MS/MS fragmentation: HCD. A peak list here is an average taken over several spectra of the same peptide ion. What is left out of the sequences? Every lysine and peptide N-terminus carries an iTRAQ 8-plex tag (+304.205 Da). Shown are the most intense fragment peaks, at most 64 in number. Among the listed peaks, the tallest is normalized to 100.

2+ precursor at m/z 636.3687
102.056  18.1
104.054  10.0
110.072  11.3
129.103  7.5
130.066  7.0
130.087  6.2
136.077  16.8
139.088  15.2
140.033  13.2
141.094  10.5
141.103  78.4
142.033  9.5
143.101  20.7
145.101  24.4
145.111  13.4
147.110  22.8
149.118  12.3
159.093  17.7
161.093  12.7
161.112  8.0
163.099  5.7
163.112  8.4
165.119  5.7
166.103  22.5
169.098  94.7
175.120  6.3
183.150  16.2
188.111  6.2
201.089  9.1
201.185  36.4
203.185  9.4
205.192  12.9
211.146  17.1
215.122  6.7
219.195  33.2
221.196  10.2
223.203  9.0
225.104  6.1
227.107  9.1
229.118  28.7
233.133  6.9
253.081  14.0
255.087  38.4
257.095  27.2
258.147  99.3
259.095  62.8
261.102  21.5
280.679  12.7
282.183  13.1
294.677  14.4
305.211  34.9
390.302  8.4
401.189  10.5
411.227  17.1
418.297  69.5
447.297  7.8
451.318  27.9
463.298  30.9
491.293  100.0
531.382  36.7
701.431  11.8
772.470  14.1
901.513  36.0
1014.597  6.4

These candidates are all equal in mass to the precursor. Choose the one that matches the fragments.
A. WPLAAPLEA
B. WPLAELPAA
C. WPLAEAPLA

Candidate B, WPLAELPAA. Matched b and y ions stand at 3 for A, 7 for B and 4 for C.

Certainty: confident, 99%
Interpreted peaks: 161.09 -> y2, 258.15 -> y3, 491.29 -> b1, 701.43 -> b3, 772.47 -> b4, 901.51 -> b5, 1014.60 -> b6, 463.30 -> a1, 282.18 -> internal PLA, 411.23 -> internal PLAE, 102.06 -> immonium E, 159.09 -> immonium W, 305.21 -> cleaved tag